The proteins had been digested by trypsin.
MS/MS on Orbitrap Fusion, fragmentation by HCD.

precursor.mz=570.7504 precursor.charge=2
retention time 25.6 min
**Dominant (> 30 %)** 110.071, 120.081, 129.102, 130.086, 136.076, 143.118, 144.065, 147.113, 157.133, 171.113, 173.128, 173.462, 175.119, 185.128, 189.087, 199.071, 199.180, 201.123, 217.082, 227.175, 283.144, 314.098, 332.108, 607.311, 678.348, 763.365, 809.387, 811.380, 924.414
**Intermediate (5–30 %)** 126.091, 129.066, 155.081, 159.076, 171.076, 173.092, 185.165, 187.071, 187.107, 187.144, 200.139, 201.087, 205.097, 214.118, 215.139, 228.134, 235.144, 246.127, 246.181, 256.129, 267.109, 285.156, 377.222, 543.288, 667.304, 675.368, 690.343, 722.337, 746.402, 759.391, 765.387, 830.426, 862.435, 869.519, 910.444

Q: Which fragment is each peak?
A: 147.113 y(1), 246.181 y(2), 377.222 y(3), 607.311 y(5), 678.348 y(6), 809.387 y(7), 924.414 y(8), 217.082 b(2), 332.108 b(3), 129.102 y(1)-H2O, 130.086 y(1)-NH3, 199.071 b(2)-H2O, 314.098 b(3)-H2O, 189.087 a(2)

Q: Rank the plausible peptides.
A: DTDMATEMVK, very strong

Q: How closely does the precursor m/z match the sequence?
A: Since the calculated m/z is 570.7492, the error works out to +2.1 ppm.

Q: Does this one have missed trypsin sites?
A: There are none.

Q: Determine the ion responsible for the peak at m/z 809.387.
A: The peak at m/z 809.387 belongs to y(7), i.e. the last 7 residues (MATEMVK), charge 1+.

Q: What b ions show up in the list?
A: b2 and b3.